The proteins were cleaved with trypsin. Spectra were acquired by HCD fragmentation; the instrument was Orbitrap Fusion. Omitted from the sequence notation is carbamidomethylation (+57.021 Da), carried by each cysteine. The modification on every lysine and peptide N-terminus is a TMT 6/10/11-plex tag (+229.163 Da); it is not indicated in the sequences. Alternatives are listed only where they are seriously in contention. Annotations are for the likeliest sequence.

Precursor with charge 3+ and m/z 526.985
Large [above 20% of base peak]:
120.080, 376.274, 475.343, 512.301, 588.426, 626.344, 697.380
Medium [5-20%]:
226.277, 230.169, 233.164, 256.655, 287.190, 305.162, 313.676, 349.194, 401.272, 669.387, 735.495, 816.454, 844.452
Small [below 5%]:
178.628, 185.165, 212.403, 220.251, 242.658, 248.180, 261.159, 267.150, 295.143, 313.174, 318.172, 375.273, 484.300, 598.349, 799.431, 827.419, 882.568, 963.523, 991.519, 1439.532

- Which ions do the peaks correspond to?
  376.274 is y1, 475.343 is y2, 588.426 is y3, 735.495 is y4, 882.568 is y5, 598.349 is y8++, 287.190 is b1, 512.301 is b3, 626.344 is b4, 697.380 is b5, 844.452 is b6, 991.519 is b7, 827.419 is b6-NH3, 669.387 is a5, 816.454 is a6, 963.523 is a7, 233.164 is internal-FL-CO, 261.159 is internal-FL, 267.150 is internal-FF-CO, 295.143 is internal-FF, 120.080 is Imm-F, 230.169 is whole tag

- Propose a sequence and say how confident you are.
  GPQNAFFLVK, probability 99%

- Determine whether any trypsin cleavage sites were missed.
  The peptide contains none.